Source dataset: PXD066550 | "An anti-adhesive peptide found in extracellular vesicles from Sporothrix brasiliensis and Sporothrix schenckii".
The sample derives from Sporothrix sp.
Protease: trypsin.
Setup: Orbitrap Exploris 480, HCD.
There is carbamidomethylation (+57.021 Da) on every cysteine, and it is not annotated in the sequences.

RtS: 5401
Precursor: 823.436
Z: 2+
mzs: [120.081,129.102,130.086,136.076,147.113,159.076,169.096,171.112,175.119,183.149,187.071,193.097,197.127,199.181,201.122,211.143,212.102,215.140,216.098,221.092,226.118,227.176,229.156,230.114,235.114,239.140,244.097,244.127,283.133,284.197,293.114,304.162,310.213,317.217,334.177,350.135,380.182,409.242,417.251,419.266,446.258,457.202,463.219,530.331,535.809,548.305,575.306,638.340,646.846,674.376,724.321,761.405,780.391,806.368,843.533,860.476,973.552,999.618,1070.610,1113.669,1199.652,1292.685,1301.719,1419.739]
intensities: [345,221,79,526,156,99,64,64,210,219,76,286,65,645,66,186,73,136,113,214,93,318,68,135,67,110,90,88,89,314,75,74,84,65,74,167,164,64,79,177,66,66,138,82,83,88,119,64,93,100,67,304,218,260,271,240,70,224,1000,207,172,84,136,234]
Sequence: TGGEGMNGVSLLLIER, 90%
Formula: C69H120N20O24S; Calculated mass: 1644.8505 Da; Matched intensity: 14%; Backbone bonds with an ion: 10 of 15; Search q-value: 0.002; Order not shown by the fragments: T1-G2, G5-M6, G8-V9, S10-L12
Interpreted peaks: b(2) (159.076); y(1) (175.119); b(3) (216.098); y(2) (304.162); y(3) (417.251); y(4) (530.331); y(7) (843.533); y(9) (999.618); y(10) (1113.669); y(12) (1301.719)